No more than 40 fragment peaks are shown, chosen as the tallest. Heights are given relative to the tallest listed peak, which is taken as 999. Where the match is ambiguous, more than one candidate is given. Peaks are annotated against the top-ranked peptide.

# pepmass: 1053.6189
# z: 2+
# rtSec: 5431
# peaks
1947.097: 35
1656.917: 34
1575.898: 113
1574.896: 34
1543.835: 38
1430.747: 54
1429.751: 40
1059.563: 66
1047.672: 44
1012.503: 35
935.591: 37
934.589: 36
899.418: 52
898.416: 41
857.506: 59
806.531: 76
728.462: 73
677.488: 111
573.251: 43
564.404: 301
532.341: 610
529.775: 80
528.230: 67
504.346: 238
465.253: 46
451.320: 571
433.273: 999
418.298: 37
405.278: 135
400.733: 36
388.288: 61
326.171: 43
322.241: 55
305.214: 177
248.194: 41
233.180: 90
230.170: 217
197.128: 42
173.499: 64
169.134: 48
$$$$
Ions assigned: y(1) (451.320), y(2) (564.404), y(3) (677.488), y(4) (806.531), y(5) (934.589), y(6) (1047.672), y(11) (1574.896), b(1) (433.273), b(2) (532.341), b(4) (728.462), b(5) (857.506), b(7) (1059.563), b(10) (1429.751), a(1) (405.278), a(2) (504.346), int. VP-CO (169.134), int. VP (197.128), int. PVE (326.171), int. PVESD (528.230), tag ion (305.214), y(5) 13C (935.591), b(10) 13C (1430.747)
ID: [TMTpro]-QVPVESDLQEIIK[TMTpro]
Confidence: 0.99
Modified residues: a TMTpro tag on the N-terminus and a TMTpro tag on K13
Elemental formula: C82[13C]14H162N18[15N]4O29
Precursor mass error: +0.2 ppm
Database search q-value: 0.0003
Measured neutral mass: 2105.223 Da

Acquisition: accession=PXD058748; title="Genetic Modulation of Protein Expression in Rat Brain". The sample material stems from Rattus norvegicus. The sample: material: whole brain. The digestion used trypsin. Instrument: Orbitrap Fusion, HCD.